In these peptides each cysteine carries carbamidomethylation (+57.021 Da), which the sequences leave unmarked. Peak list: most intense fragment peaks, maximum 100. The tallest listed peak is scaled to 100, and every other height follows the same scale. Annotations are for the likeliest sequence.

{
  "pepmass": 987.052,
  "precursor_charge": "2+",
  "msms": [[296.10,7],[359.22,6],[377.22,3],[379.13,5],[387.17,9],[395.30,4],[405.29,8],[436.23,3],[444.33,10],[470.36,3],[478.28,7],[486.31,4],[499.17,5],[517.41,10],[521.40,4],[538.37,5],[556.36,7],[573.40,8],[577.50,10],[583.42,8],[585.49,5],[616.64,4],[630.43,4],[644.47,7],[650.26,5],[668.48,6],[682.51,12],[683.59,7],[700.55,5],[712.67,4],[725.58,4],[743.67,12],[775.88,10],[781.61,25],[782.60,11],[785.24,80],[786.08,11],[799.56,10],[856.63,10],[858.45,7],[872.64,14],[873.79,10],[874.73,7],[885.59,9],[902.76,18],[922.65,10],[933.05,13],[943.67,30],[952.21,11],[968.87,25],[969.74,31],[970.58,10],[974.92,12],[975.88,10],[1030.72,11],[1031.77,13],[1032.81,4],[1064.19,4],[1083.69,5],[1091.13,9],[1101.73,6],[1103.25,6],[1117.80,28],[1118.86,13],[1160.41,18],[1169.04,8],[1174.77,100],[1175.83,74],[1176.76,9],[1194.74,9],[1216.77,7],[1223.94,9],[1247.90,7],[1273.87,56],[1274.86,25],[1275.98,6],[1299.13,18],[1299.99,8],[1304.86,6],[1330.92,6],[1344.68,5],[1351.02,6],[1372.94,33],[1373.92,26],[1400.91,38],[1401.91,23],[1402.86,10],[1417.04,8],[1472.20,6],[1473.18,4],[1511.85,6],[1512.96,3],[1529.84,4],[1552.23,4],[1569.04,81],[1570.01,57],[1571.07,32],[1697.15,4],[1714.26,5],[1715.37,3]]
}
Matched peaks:
y12 1174.77
y16 1569.04
y16²⁺ 785.24
y12 iso1 1175.83
y16 iso1 1570.01
y13 1273.87
b15 1400.91
y14 1372.94
y9 or b10 943.67
y11 1117.80
y14 iso1 1373.92
b8-H2O 781.61
y13 iso1 1274.86
b15 iso1 1401.91
y8 872.64
y11 iso1 1118.86
b7-H2O 682.51
y7 743.67
b8-H2O iso1 782.60
y10 or b11 1030.72
b8 799.56
y4 444.33
b9 856.63
y8 iso1 873.79
b6-H2O 583.42
b4 405.29
y6 644.47
b12 1101.73
b16-H2O 1511.85
b12-H2O 1083.69
b7 700.55
b16 1529.84
y7-H2O 725.58
b16-H2O iso1 1512.96
Candidate sequences:
1. FGSIPVVVGSSAEVAEAILK (0.99)
Elemental formula: C90H149N21O28
Explained intensity: 60%
Neutral mass: 1972.089 Da

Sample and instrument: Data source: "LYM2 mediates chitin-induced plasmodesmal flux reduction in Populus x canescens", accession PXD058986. Organism of origin: Populus tremula x Populus alba. Sample details: strain: INRA 717-1B4; material: leaf; extract: chitin bead affinity pull-down, SDS-PAGE gel slice in-gel tryptic digest. The proteins underwent trypsin digestion. Which instrument? LTQ Orbitrap Velos. Expect fragment mass errors of up to 0.5 m/z.